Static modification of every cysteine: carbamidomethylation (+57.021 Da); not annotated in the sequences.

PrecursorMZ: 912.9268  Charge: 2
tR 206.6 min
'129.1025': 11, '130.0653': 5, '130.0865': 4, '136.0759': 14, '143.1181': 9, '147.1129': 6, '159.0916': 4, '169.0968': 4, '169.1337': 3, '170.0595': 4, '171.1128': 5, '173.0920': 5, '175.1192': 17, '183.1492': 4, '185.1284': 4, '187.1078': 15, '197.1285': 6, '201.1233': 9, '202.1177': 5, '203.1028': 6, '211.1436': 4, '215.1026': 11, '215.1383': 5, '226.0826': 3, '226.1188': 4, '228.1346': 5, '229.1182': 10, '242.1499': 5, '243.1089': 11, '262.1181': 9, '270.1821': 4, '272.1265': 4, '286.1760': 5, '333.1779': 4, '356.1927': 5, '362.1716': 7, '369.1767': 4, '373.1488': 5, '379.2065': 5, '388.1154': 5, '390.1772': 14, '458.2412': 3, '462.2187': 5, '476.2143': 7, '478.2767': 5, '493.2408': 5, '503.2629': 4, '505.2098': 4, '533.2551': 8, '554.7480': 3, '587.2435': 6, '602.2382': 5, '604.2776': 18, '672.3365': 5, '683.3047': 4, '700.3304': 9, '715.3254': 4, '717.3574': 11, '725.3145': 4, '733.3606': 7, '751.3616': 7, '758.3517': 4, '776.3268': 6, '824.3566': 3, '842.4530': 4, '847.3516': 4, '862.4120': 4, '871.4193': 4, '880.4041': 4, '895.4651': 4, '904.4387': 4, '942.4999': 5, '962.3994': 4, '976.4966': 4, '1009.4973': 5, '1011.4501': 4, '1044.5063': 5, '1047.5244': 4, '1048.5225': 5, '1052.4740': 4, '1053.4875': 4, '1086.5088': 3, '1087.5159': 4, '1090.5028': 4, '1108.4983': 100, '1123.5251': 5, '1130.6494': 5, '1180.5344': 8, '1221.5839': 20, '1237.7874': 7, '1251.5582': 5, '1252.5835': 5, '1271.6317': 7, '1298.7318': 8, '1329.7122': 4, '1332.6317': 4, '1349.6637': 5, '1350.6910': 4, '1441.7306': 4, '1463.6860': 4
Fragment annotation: y1 +K at 147.1129; y3 +AD at 333.1779; y4 +E at 462.2187; y5 +A at 533.2551; y7 +FA at 751.3616; y8 +E at 880.4041; y9 +M at 1011.4501; y10 +P at 1108.4983; y10++ at 554.7480; y13 +NQL at 1463.6860; b2 +DV at 215.1026; b3 +F at 362.1716; b4 +N at 476.2143; b5 +Q at 604.2776; b6 +L at 717.3574; y1-H2O at 129.1025; y1-NH3 at 130.0865; b5-NH3 at 587.2435; b6-NH3 at 700.3304; a2 at 187.1078; int. LP-CO at 183.1492; int. LP at 211.1436; int. QL at 242.1499; int. NQ at 243.1089; int. FN at 262.1181; int. AAE at 272.1265; int. NQL at 356.1927; int. FNQ at 390.1772; int. FNQL at 503.2629; int. PMEF at 505.2098
Hits:
1) DVFNQLPMEFAAEADK, probability 0.99
Molecular formula: C81H121N19O27S; Mass error: -0.5 ppm; Cleavages seen: 12 of 15; Neutral mass: 1823.839 Da

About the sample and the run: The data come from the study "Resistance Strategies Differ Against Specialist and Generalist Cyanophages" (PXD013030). Conditions of this sample: organism: Synechococcus; treatment: cyanophage infection. Protein cleavage by trypsin. Fragmentation by HCD; spectra measured on Q Exactive.